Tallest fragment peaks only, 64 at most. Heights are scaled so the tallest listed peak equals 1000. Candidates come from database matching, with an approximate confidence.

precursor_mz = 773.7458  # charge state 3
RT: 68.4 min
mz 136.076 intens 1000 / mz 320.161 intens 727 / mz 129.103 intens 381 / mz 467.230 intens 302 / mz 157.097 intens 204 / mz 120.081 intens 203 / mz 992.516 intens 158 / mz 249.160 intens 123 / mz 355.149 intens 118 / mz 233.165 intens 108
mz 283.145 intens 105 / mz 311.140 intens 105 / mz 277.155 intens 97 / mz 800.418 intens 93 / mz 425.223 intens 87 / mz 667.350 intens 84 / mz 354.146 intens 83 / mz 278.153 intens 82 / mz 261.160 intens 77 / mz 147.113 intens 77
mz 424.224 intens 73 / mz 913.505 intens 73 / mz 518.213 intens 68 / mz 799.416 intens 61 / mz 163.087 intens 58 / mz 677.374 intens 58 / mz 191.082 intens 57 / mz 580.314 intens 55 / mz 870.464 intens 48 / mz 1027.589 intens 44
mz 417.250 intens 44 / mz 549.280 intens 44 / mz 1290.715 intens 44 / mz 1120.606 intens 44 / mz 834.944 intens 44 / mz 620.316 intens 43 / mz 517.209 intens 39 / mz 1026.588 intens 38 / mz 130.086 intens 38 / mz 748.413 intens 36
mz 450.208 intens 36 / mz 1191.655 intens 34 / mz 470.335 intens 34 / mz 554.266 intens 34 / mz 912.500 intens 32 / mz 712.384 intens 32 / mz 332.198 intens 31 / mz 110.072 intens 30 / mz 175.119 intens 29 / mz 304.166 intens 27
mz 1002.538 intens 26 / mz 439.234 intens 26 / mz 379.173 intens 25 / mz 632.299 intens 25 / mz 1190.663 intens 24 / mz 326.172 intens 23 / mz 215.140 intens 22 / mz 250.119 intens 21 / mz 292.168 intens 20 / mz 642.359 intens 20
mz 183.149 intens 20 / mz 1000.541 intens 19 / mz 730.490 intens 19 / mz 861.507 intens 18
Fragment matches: 110.072 (imm(H)); 120.081 (imm(F)); 129.103 (a1); 130.086 (y1-NH3); 136.076 (imm(Y)); 147.113 (y1); 157.097 (b1); 233.165 (int FI-CO); 261.160 (int FI); 278.153 (y2); 283.145 (int YF-CO); 292.168 (a2); 311.140 (int YF); 320.161 (b2); 326.172 (int PLD); 332.198 (int FIA); 379.173 (int PSGH); 424.224 (int YFI); 425.223 (y3); 439.234 (a3); 467.230 (b3); 549.280 (int PSGHGL); 554.266 (y4); 580.314 (b4); 667.350 (y5); 834.944 (y15++); 870.464 (y16++); 992.516 (y8); 1000.541 (y18++); 1120.606 (y9); 1290.715 (y11)
Likeliest peptide: (+43.01)-LYFIAPSGHGLKPLDIEFMK [0.99]
PTMs: carbamylation on the N-terminus | Precursor error: +1.0 ppm | Taxon: Homo sapiens | Observed mass: 2318.216 Da | Residues whose order the peaks leave open: P6-H9, G10-L11, P13-D15

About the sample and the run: Organism: Homo sapiens. Experimental condition: clinical group: histologically normal; time: adult; material: monocytes; extract: basic reversed-phase peptide fractionation; method: basic reversed-phase fractionation, LTQ Orbitrap Velos; fraction: 03. The peptide ions were fragmented by HCD.